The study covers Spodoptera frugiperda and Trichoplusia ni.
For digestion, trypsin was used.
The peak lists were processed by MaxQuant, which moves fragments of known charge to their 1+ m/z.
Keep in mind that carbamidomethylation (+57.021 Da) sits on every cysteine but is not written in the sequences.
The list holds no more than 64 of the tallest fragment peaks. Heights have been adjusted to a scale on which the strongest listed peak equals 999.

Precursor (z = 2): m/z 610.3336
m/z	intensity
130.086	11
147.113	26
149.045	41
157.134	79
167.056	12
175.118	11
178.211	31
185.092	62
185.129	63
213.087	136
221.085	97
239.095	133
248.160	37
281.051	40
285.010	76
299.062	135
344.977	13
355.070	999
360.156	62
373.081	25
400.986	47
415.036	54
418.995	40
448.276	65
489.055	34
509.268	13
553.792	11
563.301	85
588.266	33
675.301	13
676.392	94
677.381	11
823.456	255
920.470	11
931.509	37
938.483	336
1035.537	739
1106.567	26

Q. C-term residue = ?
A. Lysine (K)

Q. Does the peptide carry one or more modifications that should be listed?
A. No, none to report.

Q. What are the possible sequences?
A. LAPDFLDSLTK (0.99)

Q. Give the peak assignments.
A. y1 = 147.113 | y2 = 248.160 | y4 = 448.276 | y5 = 563.301 | y6 = 676.392 | y7 = 823.456 | y8 = 938.483 | y9 = 1035.537 | y10 = 1106.567 | y10++ = 553.792 | b2 = 185.129 | y1-NH3 = 130.086 | y8-H2O = 920.470 | y9-H2O++ = 509.268 | a2 = 157.134 | internal-PD-CO = 185.092 | internal-PD = 213.087 | internal-PDF = 360.156 | internal-PDFLD = 588.266 | internal-PDFLDS = 675.301

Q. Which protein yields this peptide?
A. Transcription-associated protein 1 isoform X1 (LOC113501572, A0A7E5WD32, Trichoplusia ni), residues 524 to 534.

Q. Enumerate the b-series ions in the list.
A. b2.